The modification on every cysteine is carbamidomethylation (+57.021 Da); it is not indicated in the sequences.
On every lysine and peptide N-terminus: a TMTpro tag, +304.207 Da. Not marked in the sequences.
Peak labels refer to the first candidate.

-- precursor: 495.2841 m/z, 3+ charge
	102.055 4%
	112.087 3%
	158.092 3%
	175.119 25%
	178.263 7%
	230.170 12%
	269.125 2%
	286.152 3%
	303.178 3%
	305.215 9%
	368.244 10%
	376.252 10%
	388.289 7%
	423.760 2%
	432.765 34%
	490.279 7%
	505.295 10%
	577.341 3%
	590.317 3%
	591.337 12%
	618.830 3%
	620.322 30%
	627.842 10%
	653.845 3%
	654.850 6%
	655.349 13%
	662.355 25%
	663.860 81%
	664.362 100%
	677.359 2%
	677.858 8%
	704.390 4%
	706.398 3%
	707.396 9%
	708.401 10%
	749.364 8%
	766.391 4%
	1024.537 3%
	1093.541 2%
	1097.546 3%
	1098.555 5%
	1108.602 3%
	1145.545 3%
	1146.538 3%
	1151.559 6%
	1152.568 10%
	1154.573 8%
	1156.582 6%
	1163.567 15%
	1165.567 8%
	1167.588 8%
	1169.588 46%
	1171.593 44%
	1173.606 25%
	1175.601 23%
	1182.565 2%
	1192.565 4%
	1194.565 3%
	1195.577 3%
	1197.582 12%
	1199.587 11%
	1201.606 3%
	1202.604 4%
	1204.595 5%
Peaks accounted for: {"102.055": "immonium E", "112.087": "immonium R-NH3", "158.092": "y1-NH3", "175.119": "y1", "286.152": "y2-NH3", "303.178": "y2", "305.215": "cleaved tag", "368.244": "y3 2+", "376.252": "b1", "423.760": "y4-H2O 2+", "432.765": "y4 2+", "490.279": "y5 2+", "505.295": "b2", "591.337": "b5 2+", "620.322": "b3", "749.364": "b4", "1108.602": "y6"}
Proposed sequence: AEDEKQR (prob. 0.99)
Modifications: only the fixed ones
Theoretical neutral mass: 1482.8288 Da
Error: +1.2 ppm
Backbone bonds with an ion: 6 of 6
Precursor neutral mass: 1482.830 Da

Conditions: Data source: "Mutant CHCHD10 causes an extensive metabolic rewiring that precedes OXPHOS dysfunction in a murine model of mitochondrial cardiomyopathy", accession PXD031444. Sample organism: Mus musculus. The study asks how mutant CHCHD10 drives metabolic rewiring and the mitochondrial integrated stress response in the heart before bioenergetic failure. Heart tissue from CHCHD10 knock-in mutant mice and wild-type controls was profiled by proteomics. Sample details: material: heart. Cleavage enzyme: trypsin. Acquisition details: instrument Orbitrap Fusion Lumos, fragmentation HCD.